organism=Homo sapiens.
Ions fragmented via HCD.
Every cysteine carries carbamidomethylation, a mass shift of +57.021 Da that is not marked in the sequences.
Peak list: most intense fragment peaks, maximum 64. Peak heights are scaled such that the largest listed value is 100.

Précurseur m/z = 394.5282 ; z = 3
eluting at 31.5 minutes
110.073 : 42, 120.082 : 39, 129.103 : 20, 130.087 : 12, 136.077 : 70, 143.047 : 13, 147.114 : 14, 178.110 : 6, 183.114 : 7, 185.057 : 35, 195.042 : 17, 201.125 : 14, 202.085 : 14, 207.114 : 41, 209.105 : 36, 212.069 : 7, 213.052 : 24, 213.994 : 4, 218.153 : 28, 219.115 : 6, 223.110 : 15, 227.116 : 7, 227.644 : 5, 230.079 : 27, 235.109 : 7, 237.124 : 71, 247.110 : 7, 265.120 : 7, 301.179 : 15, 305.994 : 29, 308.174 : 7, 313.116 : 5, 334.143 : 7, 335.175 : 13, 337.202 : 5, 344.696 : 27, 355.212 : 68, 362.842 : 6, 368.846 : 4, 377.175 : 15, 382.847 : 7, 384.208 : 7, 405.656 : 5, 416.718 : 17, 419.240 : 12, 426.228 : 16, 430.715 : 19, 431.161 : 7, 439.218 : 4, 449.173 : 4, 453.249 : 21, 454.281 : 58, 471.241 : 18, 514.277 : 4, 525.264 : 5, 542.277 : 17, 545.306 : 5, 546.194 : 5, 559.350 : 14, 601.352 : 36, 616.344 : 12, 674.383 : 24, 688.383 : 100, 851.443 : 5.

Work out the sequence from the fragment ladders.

From precursor m/z 394.5282 and charge 3+, the neutral mass comes to 1180.563 Da.

y series read C-terminus first; origin at water plus a proton (19.018):
y1 147.114: +128.096 = K
y2 218.153: +71.039 = A
y3 355.212: +137.059 = H
y4 454.281: +99.069 = V
y5 601.352: +147.071 = F
y6 688.383: +87.031 = S
y7 851.443: +163.060 = Y
Beyond the last y ion, up to the whole peptide (MH+): 330.13 = residues left unassigned

These steps get as far as [330.13 Da]YSFVHAK, leaving the gaps open.

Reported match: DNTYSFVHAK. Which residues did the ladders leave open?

330.13 = DNT (calculated 330.118)
Calculated mass 1180.551 Da; observed 1180.563 Da.

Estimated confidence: 99%
Assignments:
688.383: y6
237.124: int(TY-CO)
136.077: Imm-Y
355.212: y3
454.281: y4
110.073: Imm-H
207.114: int(SF-CO)
120.082: Imm-F
209.105: int(HA)
601.352: y5
218.153: y2
344.696: y6^2+
230.079: b2
213.052: b2-NH3
129.103: y1-H2O
471.241: int(SFVH)
426.228: y7^2+
301.179: y5^2+
147.114: y1
202.085: a2
201.125: y2-NH3
130.087: y1-NH3
308.174: int(VHA)
384.208: int(FVH)
235.109: int(SF)
247.110: int(TY-H2O)
212.069: b2-H2O
265.120: int(TY)
178.110: y3^2+
851.443: y7
227.644: y4^2+
525.264: y9-NH3^2+
337.202: y3-H2O
313.116: b3-H2O